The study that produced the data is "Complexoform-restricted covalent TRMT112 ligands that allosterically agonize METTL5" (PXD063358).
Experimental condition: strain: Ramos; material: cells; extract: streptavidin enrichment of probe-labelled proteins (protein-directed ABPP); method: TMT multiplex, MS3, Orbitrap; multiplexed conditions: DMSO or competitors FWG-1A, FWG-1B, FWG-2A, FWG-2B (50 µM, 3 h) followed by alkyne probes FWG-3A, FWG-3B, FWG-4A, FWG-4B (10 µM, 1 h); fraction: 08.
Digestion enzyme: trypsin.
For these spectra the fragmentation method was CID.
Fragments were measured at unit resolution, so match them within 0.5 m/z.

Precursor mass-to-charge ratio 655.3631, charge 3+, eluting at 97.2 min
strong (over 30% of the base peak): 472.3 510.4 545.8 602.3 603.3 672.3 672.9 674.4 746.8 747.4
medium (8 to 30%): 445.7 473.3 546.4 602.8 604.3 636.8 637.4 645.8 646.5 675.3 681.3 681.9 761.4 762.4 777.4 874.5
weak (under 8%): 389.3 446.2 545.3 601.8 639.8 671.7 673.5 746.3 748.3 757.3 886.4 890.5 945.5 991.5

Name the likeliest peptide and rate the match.
  (+304.21)-SSQVAIEALSAMPTVR (very strong, 99%)

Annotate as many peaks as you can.
- b6^2+, 445.7
- y4, 472.3
- b7^2+, 510.4
- b8^2+, 545.8
- b9^2+, 602.3
- y5, 603.3
- y5 isotope, 604.3
- b10-H2O^2+, 636.8
- b10^2+, 645.8
- b11-H2O^2+, 672.3
- y6, 674.4
- y6 isotope, 675.3
- b11^2+, 681.3
- b12^2+, 746.8
- y7, 761.4
- y7 isotope, 762.4
- b5, 777.4
- y8, 874.5
- b15-H2O^2+, 886.4
- b6, 890.5
- y9, 945.5